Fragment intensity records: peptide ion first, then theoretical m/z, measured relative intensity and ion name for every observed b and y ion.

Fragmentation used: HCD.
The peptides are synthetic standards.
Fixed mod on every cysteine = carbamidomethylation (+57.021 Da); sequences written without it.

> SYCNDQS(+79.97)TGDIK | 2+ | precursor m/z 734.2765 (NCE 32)
147.113 69 y1
251.103 54 b2
260.197 100 y2
375.224 15 y3
411.133 35 b3
432.245 48 y4
533.293 48 y5
609.229 21 y10(2+)
700.291 35 y6
943.377 25 y8
1057.420 53 y9
1217.450 25 y10

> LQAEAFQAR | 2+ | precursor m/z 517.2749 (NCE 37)
175.119 16 y1
242.150 32 b2
246.156 6 y2
313.187 6 b3
374.215 9 y3
521.283 17 y4
592.320 40 y5
721.363 27 y6
792.400 100 y7
920.458 5 y8

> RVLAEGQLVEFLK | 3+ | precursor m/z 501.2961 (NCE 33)
147.113 22 y1
220.653 1 b4(2+)
256.177 7 b2
260.197 23 y2
285.174 12 b5(2+)
313.685 9 b6(2+)
318.192 5 y5(2+)
369.261 41 b3
374.734 3 y6(2+)
377.714 2 b7(2+)
407.265 35 y3
434.256 3 b8(2+)
440.298 94 b4
536.308 61 y4
569.341 90 b5
626.362 47 b6
635.376 97 y5
748.460 65 y6
754.421 100 b7
867.505 15 b8
876.519 3 y7
933.540 6 y8
1095.616 2 b10

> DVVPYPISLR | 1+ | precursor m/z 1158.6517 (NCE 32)
175.119 28 y1
215.103 12 b2
288.203 4 y2
314.171 11 b3
375.235 5 y3
411.224 6 b4
585.372 17 y5
748.435 2 y6
845.488 23 y7
944.556 7 y8
1043.625 100 y9

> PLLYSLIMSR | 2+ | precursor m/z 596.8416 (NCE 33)
175.119 4 y1
211.144 74 b2
262.151 2 y2
324.228 25 b3
393.191 6 y3
487.292 3 b4
506.276 11 y4
619.360 13 y5
706.392 48 y6
869.455 81 y7
982.539 100 y8
1095.623 26 y9

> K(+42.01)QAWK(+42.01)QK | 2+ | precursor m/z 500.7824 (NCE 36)
147.113 21 y1
275.171 29 y2
299.171 100 b2
370.208 37 b3
445.277 76 y3
556.288 15 b4
631.356 36 y4
702.393 91 y5
726.393 3 b5
830.452 15 y6